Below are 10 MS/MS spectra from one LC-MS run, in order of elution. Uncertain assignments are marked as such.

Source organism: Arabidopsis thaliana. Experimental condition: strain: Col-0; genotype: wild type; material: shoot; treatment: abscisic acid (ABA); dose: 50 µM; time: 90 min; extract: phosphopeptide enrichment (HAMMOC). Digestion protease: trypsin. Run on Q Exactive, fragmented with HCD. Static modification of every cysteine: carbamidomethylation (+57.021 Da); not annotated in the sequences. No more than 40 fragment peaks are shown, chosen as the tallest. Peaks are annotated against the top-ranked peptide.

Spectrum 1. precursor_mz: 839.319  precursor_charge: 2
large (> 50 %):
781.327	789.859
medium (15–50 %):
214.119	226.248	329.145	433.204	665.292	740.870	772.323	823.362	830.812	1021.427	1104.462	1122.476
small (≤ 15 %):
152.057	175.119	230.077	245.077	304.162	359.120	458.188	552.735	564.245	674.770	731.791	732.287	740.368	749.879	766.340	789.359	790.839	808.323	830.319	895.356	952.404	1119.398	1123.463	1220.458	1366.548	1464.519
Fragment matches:
y7 823.362
b2 214.119
b3 329.145
y10-98 1122.476
y3 433.204
y5 665.292
y9-98 1021.427
p-17^2 830.812
b4 458.188
y9 1119.398
y8 952.404
y2 304.162
y4 564.245
y1 175.119
y6 766.340
p-18^2 830.319
y12 1464.519
y10 1220.458
internal DE 245.077
internal NDE 359.120
y12-98 1366.548
internal ND 230.077
Best match: VNDETS[+79.9663]EGTTMEER 99%
Theoretical neutral mass: 1676.6237 Da
Explained intensity: 45%
Order not shown by the fragments: V1-N2

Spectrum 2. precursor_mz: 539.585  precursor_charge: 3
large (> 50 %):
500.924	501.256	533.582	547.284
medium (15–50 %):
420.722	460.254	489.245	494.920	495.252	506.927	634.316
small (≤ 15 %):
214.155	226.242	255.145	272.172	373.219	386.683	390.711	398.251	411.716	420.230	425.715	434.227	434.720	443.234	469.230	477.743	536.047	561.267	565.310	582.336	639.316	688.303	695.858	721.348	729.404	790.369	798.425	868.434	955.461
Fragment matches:
y5 547.284
p-18^3 533.582
y4 460.254
y6 634.316
p-98^3 506.927
b5-17 565.310
y12-98^2 639.316
y3 373.219
y2 272.172
y13-98^2 695.858
y7 721.348
y12^2 688.303
a2 214.155
b7-98 798.425
y8-98 790.369
y2-17 255.145
b5 582.336
b3 398.251
b6 729.404
y11-98^2 561.267
Best match: QLRPSFS[+79.9663]SSSSTPR 90%; else QLRPSFSS[+79.9663]SSSTPR 5%
These differ only in where the modification sits.
Theoretical neutral mass: 1615.7355 Da
Explained intensity: 44%
Order not shown by the fragments: Q1-L2, P4-S5, P13-R14

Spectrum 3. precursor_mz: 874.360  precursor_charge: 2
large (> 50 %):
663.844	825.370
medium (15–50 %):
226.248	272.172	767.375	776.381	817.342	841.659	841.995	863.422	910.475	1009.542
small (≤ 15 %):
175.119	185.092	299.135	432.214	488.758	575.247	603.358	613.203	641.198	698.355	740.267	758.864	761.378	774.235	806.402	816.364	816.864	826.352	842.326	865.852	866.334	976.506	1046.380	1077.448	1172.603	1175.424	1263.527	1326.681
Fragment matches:
p-98^2 825.370
y12^2 663.844
y8 910.475
y9 1009.542
y1 175.119
y13-98^2 698.355
y12 1326.681
y5 603.358
b6-98 641.198
y10 1172.603
p-17^2 865.852
b7-98 740.267
Best match: S[+79.9663]SS[+79.9663]PGYVGSYSVNKR 75%; else SS[+79.9663]S[+79.9663]PGYVGSYSVNKR 20%
These differ only in where the modification sits.

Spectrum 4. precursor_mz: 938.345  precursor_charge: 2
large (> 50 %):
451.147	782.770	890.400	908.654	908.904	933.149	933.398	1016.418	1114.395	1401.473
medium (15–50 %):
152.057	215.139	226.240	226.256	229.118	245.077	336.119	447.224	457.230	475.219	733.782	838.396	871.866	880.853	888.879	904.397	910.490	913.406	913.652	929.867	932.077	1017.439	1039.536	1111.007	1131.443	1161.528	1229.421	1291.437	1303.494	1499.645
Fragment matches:
y10 1114.395
y10-98 1016.418
y14^2 782.770
y13 1401.473
internal YGDD 451.147
b4 475.219
y13-98 1303.494
y11 1229.421
internal YGD 336.119
y14-98^2 733.782
a4 447.224
y11-98 1131.443
Best match: [-17.0265]-QSIYGDDPDEES[+79.9663]DSGAK 60%; else [-17.0265]-QSIYGDDPDEESDS[+79.9663]GAK 30%
These differ only in where the modification sits.
Species: Arabidopsis thaliana

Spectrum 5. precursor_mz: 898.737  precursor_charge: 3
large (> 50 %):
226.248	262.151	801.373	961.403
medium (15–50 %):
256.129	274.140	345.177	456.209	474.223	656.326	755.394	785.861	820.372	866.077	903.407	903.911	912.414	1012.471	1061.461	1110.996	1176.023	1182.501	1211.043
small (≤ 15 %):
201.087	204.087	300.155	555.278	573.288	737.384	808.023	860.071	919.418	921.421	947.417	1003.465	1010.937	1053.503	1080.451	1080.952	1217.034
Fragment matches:
y16^2 961.403
y7 801.373
y2 262.151
y16-98^2 912.414
y18^2 1061.461
b3-18 256.129
b5 474.223
b20^2 1110.996
b5-18 456.209
b8-18 755.394
y18-98^2 1012.471
b7-18 656.326
b3 274.140
y21^2 1211.043
y14-98^2 820.372
b4 345.177
p-98^3 866.077
y13^2 785.861
y10 1182.501
y17^2 1010.937
b6 573.288
b6-18 555.278
b22^2 1217.034
internal VAE 300.155
b17^2 947.417
internal AE 201.087
Best match: SSVAEVTVPSS[+79.9663]PYKHEDPTEPDSR 98%
Theoretical neutral mass: 2693.1858 Da
Explained intensity: 76%
Order not shown by the fragments: S1-V3, P9-S11, P12-K14, H15-D17, P18-E20, P21-D22, S23-R24

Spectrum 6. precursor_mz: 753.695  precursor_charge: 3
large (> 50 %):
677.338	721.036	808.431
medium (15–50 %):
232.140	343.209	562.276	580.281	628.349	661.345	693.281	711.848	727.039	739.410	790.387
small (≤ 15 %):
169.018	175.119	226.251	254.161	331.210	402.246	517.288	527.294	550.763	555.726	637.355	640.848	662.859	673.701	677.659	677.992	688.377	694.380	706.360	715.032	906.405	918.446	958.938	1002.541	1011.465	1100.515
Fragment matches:
b12^2 677.338
b8-98 808.431
p-98^3 721.036
b12-98^2 628.349
y7 739.410
y3 343.209
b10^2 580.281
b13-98^2 711.848
y18^3+i 677.992
y10 1100.515
y10-98 1002.541
y18^3 677.659
y2-18 254.161
b17^2 958.938
y1 175.119
b5 527.294
y10^2 550.763
b8 906.405
Best match: LDAARPTT[+79.9663]PRPPS[+79.9663]PLADAPR 90%
Theoretical neutral mass: 2258.0610 Da
Explained intensity: 64%
Order not shown by the fragments: L1-D2, A3-R5, P6-T8, P9-R10, P14-D17, A18-P19

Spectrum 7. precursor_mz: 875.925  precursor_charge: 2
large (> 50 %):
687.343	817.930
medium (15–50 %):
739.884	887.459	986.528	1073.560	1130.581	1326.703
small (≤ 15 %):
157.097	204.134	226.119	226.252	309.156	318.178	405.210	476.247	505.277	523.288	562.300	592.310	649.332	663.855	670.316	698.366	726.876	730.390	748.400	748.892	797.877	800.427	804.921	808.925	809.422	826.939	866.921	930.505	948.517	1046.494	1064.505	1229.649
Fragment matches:
y7 687.343
y12 1130.581
y9 887.459
y10 986.528
y14 1326.703
y11 1073.560
y8 800.427
y4 405.210
y14^2 663.855
y15-98^2 698.366
p-98^2 826.939
b6-98 523.288
y7-17 670.316
y13 1229.649
y3 318.178
y2 204.134
b2 157.097
y16^2 797.877
b11 1064.505
p-18^2 866.921
y5 476.247
y16-98^2 748.892
b11-18 1046.494
Best match: GVTS[+79.9663]PVGSVSLPNASNGK 98%
Theoretical neutral mass: 1749.8298 Da
Explained intensity: 66%
Species: Arabidopsis thaliana
Order not shown by the fragments: G1-V2, T3-S4, P12-N13, G17-K18

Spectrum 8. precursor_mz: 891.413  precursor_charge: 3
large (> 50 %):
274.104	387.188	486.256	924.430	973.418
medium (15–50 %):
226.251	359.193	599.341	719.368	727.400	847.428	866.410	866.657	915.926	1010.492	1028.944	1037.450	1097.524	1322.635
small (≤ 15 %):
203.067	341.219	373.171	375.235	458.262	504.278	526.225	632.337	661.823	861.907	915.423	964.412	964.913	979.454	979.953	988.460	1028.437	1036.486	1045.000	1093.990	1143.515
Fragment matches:
y17^2 973.418
y17-98^2 924.430
b4 387.188
b3 274.104
b5 486.256
b6 599.341
y6 719.368
y11 1322.635
y9 1097.524
y7 847.428
y18^2 1037.450
y8 1010.492
b7 727.400
y18-17^2 1028.944
a4 359.193
y17-17^2 964.913
y11^2 661.823
y3 375.235
y18-18^2 1028.437
y20^2 1143.515
y17-18^2 964.412
y18-98^2 988.460
y4 504.278
y19^2 1093.990
a5 458.262
b2 203.067
y5 632.337
y19-98^2 1045.000
internal VIQ 341.219
Best match: SDAIVIQPSGSQS[+79.9663]PQSYQSQESLR 75%; else SDAIVIQPSGS[+79.9663]QSPQSYQSQESLR 15%; else SDAIVIQPS[+79.9663]GSQSPQSYQSQESLR 5%
These differ only in where the modification sits.

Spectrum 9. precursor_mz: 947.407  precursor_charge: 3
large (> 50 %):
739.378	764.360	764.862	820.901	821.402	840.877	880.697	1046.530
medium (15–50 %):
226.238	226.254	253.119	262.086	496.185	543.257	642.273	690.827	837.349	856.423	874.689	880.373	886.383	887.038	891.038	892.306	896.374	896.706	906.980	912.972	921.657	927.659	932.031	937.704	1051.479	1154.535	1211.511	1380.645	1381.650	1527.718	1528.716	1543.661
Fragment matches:
y10 1211.511
y7 837.349
b2 262.086
y9 1051.479
y13 1543.661
b4 496.185
Best match: NM[+15.9949]YAFSTTTYTGFQCTIDEETSEK 90%
Theoretical neutral mass: 2839.1841 Da
Explained intensity: 11%
Order not shown by the fragments: N1-M2, Y3-A4, F5-T11, G12-Q14, T16-I17, D18-K24

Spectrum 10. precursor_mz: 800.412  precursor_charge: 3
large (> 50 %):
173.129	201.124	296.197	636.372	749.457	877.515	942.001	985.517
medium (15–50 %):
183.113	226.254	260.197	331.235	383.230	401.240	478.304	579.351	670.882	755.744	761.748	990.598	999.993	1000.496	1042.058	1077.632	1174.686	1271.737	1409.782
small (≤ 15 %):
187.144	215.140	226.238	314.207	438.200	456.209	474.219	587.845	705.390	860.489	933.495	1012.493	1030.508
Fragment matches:
b2 201.124
y12^2 636.372
y7 749.457
b3-18 296.197
y8 877.515
a2 173.129
b4 401.240
y11 1174.686
y5 579.351
y19^2+i 1000.496
y12 1271.737
b4-18 383.230
y13-98^2 670.882
b2-18 183.113
y10 1077.632
y19^2 999.993
y3 331.235
y2 260.197
y9 990.598
y4 478.304
internal TI-28 187.144
y8-17 860.489
internal PTSTS 474.219
y11^2 587.845
b3 314.207
internal TI 215.140
b11-98 1030.508
Best match: VTISPTSTSSS[+79.9663]PPSLQGLTFAIK 75%; else VTISPTS[+79.9663]TSSSPPSLQGLTFAIK 5%; else VTISPTSTS[+79.9663]SSPPSLQGLTFAIK 5%
These differ only in where the modification sits.
Species: Arabidopsis thaliana